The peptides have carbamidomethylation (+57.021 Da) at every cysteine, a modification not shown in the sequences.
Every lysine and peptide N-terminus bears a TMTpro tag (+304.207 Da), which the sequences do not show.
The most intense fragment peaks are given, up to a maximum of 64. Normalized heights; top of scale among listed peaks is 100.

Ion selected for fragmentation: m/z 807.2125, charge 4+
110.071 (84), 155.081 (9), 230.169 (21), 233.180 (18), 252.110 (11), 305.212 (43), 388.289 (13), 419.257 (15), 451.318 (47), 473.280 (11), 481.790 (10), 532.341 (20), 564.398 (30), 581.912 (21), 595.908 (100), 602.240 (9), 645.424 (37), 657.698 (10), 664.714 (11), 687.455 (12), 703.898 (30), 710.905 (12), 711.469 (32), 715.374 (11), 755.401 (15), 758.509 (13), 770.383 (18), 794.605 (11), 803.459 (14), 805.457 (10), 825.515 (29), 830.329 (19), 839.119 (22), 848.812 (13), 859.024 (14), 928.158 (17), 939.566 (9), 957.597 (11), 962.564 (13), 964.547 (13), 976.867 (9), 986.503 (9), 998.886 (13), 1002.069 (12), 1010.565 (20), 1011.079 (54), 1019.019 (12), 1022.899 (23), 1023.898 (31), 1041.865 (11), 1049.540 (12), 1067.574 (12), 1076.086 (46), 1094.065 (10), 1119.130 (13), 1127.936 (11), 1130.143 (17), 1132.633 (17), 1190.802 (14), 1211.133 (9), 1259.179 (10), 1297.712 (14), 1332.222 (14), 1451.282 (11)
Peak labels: y(1)+ +K at 451.318, y(2)+ +L at 564.398, y(3)+ +F at 711.469, y(4)+ +N at 825.515, y(5)+ +H at 962.564, y(5)++ at 481.790, y(10)++ at 755.401, b(1)+ +N at 419.257, b(2)+ +L at 532.341, b(3)+ +I at 645.424, b(4)+ +L at 758.509, b(5)+ +K at 1190.802, b(5)++ at 595.908, b(11)++ at 859.024, b(14)++ +GMD at 1010.565, b(15)++ +M at 1076.086, b(16)++ +L at 1132.633, b(18)+++ +HN at 839.119, y(5)-NH3++ at 473.280, b(14)-NH3++ at 1002.069, b(15)-NH3++ at 1067.574, int(PG) at 155.081, int(HN) at 252.110, Imm-H at 110.071, intact tag at 305.212
Peptide candidates:
1) NLILKPGGSLDGMDMLHNFLK - confident
Formula: C127[13C]21H244N30[15N]6O38S2; Calculated mass: 3224.8235 Da; Precursor mass error: -0.8 ppm; Matched intensity: 53%; Observed mass: 3224.821 Da

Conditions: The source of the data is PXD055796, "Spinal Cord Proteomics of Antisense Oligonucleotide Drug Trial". The sample comes from Homo sapiens. Experimental condition: run type: fraction series; material: spinal cord tissue; extract: high-pH reversed-phase peptide fraction; fraction: 43. The sample was digested using trypsin. How were the spectra acquired? On Orbitrap Astral, using HCD.